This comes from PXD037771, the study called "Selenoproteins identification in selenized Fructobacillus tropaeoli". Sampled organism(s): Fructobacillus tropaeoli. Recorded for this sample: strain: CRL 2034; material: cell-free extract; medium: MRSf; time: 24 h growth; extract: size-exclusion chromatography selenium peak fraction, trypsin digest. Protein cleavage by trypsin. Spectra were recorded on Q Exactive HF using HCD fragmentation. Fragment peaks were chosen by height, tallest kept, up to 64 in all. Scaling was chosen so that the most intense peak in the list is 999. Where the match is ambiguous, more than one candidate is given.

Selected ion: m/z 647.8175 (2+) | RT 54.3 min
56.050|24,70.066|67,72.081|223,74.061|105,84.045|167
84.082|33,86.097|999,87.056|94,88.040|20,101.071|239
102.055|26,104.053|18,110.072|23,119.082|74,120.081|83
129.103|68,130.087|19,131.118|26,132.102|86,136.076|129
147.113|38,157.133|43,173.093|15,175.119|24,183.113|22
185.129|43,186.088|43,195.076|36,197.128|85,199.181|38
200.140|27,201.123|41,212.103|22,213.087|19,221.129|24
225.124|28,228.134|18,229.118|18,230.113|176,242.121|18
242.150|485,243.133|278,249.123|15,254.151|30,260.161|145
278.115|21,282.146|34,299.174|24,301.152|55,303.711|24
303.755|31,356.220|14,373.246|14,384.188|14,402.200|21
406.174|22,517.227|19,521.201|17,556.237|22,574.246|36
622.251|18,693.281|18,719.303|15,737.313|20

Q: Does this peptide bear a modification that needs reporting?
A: None.

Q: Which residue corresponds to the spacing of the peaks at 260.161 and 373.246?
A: The distance between the peaks is 113.085, which fits the residue mass of leucine or isoleucine (L/I), 113.084.

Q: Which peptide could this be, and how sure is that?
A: TQATDGYNALQL
Conf.: confident
Competing matches: none found

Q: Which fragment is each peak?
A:
m/z 74.06: a1
m/z 84.05: imm(Q-NH3)
m/z 86.10: imm(L/I)
m/z 87.06: imm(N)
m/z 88.04: imm(D)
m/z 101.07: imm(Q)
m/z 132.10: y1
m/z 136.08: imm(Y)
m/z 157.13: internal AL-CO
m/z 173.09: internal AT
m/z 185.13: internal AL
m/z 186.09: internal NA
m/z 212.10: b2-H2O
m/z 213.09: b2-NH3
m/z 230.11: b2
m/z 242.15: y2-H2O
m/z 243.13: y2-NH3
m/z 260.16: y2
m/z 278.12: internal YN
m/z 299.17: internal NAL
m/z 301.15: b3
m/z 356.22: y3-NH3
m/z 373.25: y3
m/z 384.19: b4-H2O
m/z 402.20: b4
m/z 406.17: internal GYNA
m/z 517.23: b5
m/z 556.24: b6-H2O
m/z 574.25: b6
m/z 719.30: b7-H2O
m/z 737.31: b7